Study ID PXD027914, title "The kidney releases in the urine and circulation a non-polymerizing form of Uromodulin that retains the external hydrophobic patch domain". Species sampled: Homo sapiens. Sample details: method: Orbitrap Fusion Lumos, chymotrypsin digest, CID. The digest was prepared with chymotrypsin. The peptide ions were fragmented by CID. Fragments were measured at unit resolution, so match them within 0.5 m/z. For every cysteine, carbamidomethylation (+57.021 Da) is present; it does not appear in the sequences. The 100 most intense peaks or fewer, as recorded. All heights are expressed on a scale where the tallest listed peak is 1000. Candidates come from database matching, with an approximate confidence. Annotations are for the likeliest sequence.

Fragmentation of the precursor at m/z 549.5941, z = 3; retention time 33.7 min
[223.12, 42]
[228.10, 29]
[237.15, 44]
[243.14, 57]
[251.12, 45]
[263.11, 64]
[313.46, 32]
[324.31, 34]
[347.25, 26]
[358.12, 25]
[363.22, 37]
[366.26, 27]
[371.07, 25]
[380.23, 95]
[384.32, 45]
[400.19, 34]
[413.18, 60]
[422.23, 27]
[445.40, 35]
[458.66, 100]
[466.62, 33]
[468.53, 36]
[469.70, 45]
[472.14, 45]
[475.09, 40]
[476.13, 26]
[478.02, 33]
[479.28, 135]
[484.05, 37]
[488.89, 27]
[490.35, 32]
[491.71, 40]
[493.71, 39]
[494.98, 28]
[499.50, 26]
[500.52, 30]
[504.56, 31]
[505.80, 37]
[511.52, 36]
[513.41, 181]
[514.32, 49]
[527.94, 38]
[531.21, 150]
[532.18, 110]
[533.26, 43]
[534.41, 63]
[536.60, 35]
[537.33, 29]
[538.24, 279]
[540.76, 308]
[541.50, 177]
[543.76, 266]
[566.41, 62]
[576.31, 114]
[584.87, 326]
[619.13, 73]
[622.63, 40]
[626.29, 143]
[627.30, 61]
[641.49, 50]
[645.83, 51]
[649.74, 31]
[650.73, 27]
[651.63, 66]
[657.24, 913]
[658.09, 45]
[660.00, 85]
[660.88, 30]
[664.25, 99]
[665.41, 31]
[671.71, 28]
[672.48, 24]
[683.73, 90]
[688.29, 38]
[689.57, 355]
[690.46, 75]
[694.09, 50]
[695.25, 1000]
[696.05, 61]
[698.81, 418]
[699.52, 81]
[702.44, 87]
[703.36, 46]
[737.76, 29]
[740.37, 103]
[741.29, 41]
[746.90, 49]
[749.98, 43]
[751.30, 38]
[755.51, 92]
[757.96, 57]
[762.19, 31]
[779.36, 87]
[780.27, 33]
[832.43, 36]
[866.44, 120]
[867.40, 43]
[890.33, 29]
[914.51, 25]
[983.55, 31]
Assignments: 698.81 y12++; 584.87 b10++; 543.76 prec-H2O+++; 513.41 b4; 626.29 b5; 479.28 y4; 740.37 b6; 664.25 y6; 380.23 y3; 755.51 y13++; 779.36 y7; 627.30 b5 13C; 514.32 b4 13C; 251.12 b2; 223.12 a2; 741.29 b6 13C; 780.27 y7 13C; 665.41 y6 13C; 983.55 b8; 366.26 b3
Sequence: HIDFLNQDNAVSHH, probability 99%
Mods: none
Formula: C71H103N23O23
Monoisotopic mass: 1645.7597 Da
Mass error: +0.5 ppm
Intensity explained: 26%
Bond coverage: 10 of 13
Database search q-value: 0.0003
Source protein: Protein-glutamine gamma-glutamyltransferase 4 (TGM4, P49221)
Protein positions: 12-25
Precursor neutral mass: 1645.760 Da
Termini: one end was not made by the enzyme
Order taken from the database: N9-A10, S12-H14